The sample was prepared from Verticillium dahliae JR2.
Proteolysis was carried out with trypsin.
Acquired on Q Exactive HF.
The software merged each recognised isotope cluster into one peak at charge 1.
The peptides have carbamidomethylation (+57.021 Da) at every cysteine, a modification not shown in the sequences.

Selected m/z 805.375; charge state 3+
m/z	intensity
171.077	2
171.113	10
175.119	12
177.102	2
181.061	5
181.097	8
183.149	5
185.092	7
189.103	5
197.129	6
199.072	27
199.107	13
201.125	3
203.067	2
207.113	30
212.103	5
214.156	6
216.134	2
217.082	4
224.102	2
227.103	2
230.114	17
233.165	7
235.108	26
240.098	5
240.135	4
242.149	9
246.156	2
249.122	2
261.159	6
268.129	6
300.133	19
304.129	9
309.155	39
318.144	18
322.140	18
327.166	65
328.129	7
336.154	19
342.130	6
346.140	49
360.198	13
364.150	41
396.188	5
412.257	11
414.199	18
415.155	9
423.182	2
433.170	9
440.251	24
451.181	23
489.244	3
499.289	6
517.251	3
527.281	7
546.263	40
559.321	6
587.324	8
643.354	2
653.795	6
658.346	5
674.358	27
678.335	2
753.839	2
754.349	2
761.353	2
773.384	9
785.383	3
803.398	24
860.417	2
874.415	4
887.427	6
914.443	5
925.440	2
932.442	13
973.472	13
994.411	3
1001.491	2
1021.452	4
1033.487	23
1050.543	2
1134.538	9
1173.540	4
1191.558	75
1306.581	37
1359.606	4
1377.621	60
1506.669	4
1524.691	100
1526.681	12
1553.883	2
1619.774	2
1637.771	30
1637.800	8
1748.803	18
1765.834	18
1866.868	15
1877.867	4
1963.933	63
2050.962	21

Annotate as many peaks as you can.
y1 +R at 175.119, y2 +A at 246.156, y3 +N at 360.198, y4 +E at 489.244, y5 +G at 546.263, y6 +K at 674.358, y7 +E at 803.398, y8 +E at 932.442, y9 +T at 1033.487, y9^2 at 517.251, y10 +T at 1134.538, y11 +G at 1191.558, y12 +D at 1306.581, y12^2 at 653.795, y13 +A at 1377.621, y14 +F at 1524.691, y15 +I at 1637.771, y16 +Q at 1765.834, y17 +T at 1866.868, y18 +P at 1963.933, y19 +S at 2050.962, b2 +(ac)-SS at 217.082, b3 +F at 364.150, b4 +S at 451.181, y7-H2O at 785.383, y11-H2O at 1173.540, y13-H2O at 1359.606, y14-H2O at 1506.669, y14-H2O^2 at 753.839, y15-H2O at 1619.774, y16-NH3 at 1748.803, y16-H2O^2 at 874.415, y18-H2O^2 at 973.472, b2-H2O at 199.072, b3-H2O at 346.140, b4-H2O at 433.170, a3 at 336.154, internal PT-CO at 171.113, internal PT-H2O at 181.097, internal SP at 185.092, internal PT at 199.107, internal SF-CO at 207.113, internal TQ-H2O at 212.103, internal QI-CO at 214.156, internal TQ at 230.114, internal IF-CO at 233.165, internal SF at 235.108, internal QI at 242.149, internal IF at 261.159, internal SFS-H2O at 304.129, internal PTQ-H2O at 309.155, internal SFS at 322.140, internal PTQ at 327.166, internal SPTQ at 414.199, internal PTQI at 440.251

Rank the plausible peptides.
(ac)-SSFSPTQIFADGTTEEKGENAR (99%)

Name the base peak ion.
The peak at m/z 1524.691 is the ion y14, which here means the last 14 residues (FADGTTEEKGENAR), charge 1+.